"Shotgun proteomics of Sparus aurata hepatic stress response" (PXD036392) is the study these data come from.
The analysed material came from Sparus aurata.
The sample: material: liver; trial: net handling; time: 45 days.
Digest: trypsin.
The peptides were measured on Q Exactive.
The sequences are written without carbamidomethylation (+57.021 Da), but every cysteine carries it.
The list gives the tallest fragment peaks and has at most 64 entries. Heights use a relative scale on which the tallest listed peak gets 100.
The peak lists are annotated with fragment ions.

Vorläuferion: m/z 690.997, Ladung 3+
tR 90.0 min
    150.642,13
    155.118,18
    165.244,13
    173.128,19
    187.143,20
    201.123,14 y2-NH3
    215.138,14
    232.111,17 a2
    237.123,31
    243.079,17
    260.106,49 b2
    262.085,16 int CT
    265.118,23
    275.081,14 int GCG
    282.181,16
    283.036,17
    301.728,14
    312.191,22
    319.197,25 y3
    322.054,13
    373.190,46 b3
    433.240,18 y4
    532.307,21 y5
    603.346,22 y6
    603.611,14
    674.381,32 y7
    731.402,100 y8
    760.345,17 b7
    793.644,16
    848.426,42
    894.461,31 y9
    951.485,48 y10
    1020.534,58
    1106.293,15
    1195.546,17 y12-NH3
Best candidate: VCLLGCGVCTGYGAAVNTAK (99%)
Chemical formula: C86H143N25O28S3
Calculated mass: 2069.9697 Da
Protein: Alcohol dehydrogenase 1 (LOC115566466, A0A671WN04)
Position in protein: 171-190